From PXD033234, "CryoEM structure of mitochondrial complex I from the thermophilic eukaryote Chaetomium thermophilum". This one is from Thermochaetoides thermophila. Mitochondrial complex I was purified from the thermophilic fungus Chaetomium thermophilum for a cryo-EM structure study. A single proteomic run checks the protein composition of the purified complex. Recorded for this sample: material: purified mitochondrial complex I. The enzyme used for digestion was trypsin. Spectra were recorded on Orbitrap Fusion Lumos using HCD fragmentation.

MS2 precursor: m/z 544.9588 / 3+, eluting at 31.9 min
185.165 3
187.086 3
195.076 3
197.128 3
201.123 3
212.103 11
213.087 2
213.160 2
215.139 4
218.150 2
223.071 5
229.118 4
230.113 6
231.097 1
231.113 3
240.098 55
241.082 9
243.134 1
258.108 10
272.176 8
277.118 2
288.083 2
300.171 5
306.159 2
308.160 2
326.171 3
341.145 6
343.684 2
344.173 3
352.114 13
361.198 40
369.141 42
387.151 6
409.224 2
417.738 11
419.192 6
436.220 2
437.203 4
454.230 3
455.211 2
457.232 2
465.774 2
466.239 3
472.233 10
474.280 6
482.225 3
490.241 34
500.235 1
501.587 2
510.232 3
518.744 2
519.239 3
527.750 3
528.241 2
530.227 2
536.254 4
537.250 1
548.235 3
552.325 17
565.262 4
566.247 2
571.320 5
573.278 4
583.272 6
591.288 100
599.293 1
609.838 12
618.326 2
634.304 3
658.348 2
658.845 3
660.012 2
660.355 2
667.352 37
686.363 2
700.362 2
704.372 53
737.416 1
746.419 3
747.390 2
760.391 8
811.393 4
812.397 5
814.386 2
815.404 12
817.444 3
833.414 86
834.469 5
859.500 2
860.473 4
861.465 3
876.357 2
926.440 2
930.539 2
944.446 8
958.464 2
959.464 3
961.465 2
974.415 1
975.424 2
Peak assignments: 737.416 -> y6; 834.469 -> y7; 417.738 -> y7++; 474.280 -> y8++; 552.325 -> y10++; 609.838 -> y11++; 667.352 -> y12++; 760.391 -> y13++; 300.171 -> b2; 530.227 -> b4; 817.444 -> y7-NH3; 409.224 -> y7-NH3++; 658.348 -> y12-H2O++; 658.845 -> y12-NH3++; 272.176 -> a2
Peptide: LWDDGVIPPAHTRR [99%]
Modified residues: none
Molecular formula: C73H113N23O20
Explained intensity: 15%
Cleavages seen: 7 of 13
Protein: methylcrotonoyl-CoA carboxylase (CTHT_0013320, G0S1E6)
Position in protein: 572-585
Protein's organism: Chaetomium thermophilum
Precursor neutral mass: 1631.855 Da
Probable co-eluting peptide: EQELTEWR (2+, m/z 545.76): 258.108 -> b2; 361.198 -> y2; 387.151 -> b3; 490.241 -> y3; 500.235 -> b4; 591.288 -> y4; 704.372 -> y5; 833.414 -> y6